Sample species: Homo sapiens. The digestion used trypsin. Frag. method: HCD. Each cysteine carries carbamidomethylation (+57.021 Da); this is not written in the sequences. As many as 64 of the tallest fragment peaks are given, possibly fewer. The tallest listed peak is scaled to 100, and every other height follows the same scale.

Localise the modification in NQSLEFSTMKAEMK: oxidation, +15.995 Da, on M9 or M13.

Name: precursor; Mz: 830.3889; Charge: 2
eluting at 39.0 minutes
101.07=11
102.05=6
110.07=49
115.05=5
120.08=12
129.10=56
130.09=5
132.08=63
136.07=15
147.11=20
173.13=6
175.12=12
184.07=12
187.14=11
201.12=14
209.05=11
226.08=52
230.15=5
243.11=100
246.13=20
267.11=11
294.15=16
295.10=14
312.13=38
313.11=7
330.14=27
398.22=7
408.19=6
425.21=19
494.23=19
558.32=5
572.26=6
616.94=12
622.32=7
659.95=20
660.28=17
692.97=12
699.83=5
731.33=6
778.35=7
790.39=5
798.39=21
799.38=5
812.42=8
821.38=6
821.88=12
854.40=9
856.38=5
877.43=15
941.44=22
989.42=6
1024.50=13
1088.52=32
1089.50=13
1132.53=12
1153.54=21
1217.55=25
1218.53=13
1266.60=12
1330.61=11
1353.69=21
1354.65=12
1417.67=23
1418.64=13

Result: site M13, NQSLEFSTMKAEM[+15.9949]K. y2 at 294.15, y4 at 494.23 and y5 at 622.32 can be matched with the modification on M13, but not with it on M9.

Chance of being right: 99%
Identified fragments: imm. Q = 101.07 | imm. E = 102.05 | imm. F = 120.08 | y1-H2O = 129.10 | y1-NH3 = 130.09 | y1 = 147.11 | internal-SL-CO = 173.13 | internal-SL = 201.12 | b2-NH3 = 226.08 | y2-CH4SO = 230.15 | b2 = 243.11 | y2 = 294.15 | b3-H2O = 312.13 | b3-NH3 = 313.11 | b3 = 330.14 | b4-H2O = 425.21 | y4 = 494.23 | y5-CH4SO = 558.32 | b5 = 572.26 | y5 = 622.32 | parent-CH4SO++ = 798.39 | parent-H2O++ = 821.38 | parent-NH3++ = 821.88 | y7 = 854.40 | y8 = 941.44 | y9-CH4SO = 1024.50 | y9 = 1088.52 | y10 = 1217.55 | y11 = 1330.61 | y12 = 1417.67